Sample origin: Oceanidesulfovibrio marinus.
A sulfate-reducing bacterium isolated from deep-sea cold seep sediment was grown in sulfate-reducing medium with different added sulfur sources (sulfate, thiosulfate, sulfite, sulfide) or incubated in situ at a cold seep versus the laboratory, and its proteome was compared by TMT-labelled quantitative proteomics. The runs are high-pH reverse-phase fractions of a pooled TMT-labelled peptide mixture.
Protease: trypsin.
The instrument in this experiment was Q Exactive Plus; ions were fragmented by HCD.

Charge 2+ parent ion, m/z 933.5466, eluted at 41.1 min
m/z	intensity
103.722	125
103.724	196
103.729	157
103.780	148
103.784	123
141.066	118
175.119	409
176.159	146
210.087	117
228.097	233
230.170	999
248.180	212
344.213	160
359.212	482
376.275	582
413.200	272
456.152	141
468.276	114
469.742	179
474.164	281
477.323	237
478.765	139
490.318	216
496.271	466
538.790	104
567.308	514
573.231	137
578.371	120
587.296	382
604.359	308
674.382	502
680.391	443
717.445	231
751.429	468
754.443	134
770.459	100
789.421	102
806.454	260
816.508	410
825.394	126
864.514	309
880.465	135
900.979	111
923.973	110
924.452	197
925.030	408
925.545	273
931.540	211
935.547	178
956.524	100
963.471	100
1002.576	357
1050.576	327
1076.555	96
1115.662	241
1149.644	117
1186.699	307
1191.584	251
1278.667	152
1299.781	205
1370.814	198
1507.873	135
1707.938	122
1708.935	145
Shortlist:
1. (tmt)-EHALALADVLNNK(tmt), 99%
Mods: a TMT 6/10/11-plex tag on the N-terminus and a TMT 6/10/11-plex tag on K13; Monoisotopic mass: 1865.0776 Da; Precursor mass error: +0.5 ppm; Cleavages seen: 12 of 12; Source protein: 4Fe-4S dicluster domain-containing protein (DQK91_21730, A0A6P1ZAH7); Location: 139-151; Species: Oceanidesulfovibrio marinus; Observed mass: 1865.079 Da; Residues the ladder does not order: none
Fragment annotation:
230.170  whole tag
376.275  y1
567.308  b3
359.212  b1
751.429  b5
496.271  b2
680.391  b4
816.508  y5
925.030  parent-NH3++
1002.576  y7
1050.576  b8
864.514  b6
604.359  y3
1186.699  y9
1115.662  y8
717.445  y4
490.318  y2
931.540  y6
1299.781  y10
1370.814  y11
935.547  b7
1507.873  y12
754.443  y12++
1149.644  b9
468.276  b7++
Likely interfering peptide: (tmt)-NQDTQFIDVTLGER, 2+, precursor 932.98. Ions: y1 175.119, b3 587.296, y6 674.382, b6 963.471, b7 1076.555, b8 1191.584, y11 1278.667